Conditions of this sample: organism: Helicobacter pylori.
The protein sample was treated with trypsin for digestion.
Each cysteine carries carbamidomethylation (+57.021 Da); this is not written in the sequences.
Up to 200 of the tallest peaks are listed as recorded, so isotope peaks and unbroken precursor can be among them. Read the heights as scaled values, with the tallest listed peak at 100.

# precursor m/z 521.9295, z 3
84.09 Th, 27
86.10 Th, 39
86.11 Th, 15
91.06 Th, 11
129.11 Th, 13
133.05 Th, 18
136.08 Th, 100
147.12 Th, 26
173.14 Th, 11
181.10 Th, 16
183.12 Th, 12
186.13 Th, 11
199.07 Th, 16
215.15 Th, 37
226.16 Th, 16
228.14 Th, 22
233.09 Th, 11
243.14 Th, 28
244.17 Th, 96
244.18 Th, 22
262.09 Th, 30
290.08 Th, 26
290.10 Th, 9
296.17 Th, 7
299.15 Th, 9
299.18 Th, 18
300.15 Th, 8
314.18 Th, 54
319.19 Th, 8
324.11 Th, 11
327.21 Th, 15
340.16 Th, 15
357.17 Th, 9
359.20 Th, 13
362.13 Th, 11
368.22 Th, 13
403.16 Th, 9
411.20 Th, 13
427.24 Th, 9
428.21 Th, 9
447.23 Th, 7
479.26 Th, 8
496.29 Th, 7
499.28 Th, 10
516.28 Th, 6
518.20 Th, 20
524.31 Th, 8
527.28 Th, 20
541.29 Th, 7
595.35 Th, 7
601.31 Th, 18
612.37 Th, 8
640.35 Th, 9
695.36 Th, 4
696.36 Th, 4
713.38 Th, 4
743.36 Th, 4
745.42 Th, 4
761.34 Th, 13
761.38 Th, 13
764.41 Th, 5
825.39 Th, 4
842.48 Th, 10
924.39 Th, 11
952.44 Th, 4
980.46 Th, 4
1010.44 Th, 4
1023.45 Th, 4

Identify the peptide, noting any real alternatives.
LEALNVYCEIDPK
ID confidence: secure, 99%
Also possible: none

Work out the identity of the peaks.
y(1) at 147.12 | a(2) at 215.15 | y(4)-NH3²⁺ at 228.14 | b(2) at 243.14 | y(2) at 244.17 | b(3) at 314.18 | y(3) at 359.20 | CEI internal at 403.16 | b(4) at 427.24 | EALN internal at 428.21 | b(5) at 541.29 | y(5) at 601.31 | a(6) at 612.37 | b(6) at 640.35 | y(6)-H2O at 743.36 | y(6) at 761.34 | y(7) at 924.39 | y(8) at 1023.45

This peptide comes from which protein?
Glutamine--fructose-6-phosphate aminotransferase [isomerizing] (glmS, A0AAE7PKJ3, Helicobacter pylori), residues 267 to 279; it is shared, with other genes numbering 1.

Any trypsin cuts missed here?
It has none.

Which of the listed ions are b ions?
b2, b3, b4, b5 and b6.

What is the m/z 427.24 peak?
m/z 427.24, ion b(4), the first 4 residues (LEAL), charge 1+.